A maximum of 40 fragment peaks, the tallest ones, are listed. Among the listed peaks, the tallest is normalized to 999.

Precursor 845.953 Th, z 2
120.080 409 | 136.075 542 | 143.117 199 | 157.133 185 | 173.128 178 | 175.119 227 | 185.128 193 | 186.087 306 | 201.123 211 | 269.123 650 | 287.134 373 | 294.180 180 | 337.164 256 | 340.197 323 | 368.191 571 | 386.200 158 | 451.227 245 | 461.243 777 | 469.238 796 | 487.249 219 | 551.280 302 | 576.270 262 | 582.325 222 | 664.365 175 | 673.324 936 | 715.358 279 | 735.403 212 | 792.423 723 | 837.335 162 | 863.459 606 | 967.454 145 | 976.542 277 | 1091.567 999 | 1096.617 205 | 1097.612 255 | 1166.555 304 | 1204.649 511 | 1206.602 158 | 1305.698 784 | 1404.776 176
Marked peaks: 294.180 -> y2, 551.280 -> y4, 664.365 -> y5, 735.403 -> y6, 792.423 -> y7, 863.459 -> y8, 976.542 -> y9, 1091.567 -> y10, 1204.649 -> y11, 1305.698 -> y12, 1404.776 -> y13, 186.087 -> b2, 287.134 -> b3, 386.200 -> b4, 487.249 -> b5, 715.358 -> b7, 269.123 -> b3-H2O, 368.191 -> b4-H2O, 469.238 -> b5-H2O, 582.325 -> b6-H2O, 157.133 -> int. LA-CO, 173.128 -> int. TV-CO, 185.128 -> int. LA, 201.123 -> int. TV, 120.080 -> imm(F)
Likeliest peptide: (+57.02)-AGTVTIDLAGAIQEFK - 75%

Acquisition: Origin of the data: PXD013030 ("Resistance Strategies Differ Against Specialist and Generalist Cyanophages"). Experimental condition: organism: Synechococcus; treatment: cyanophage infection. The digest was prepared with trypsin. Mass spectrometer: Q Exactive. Fragmentation method: HCD.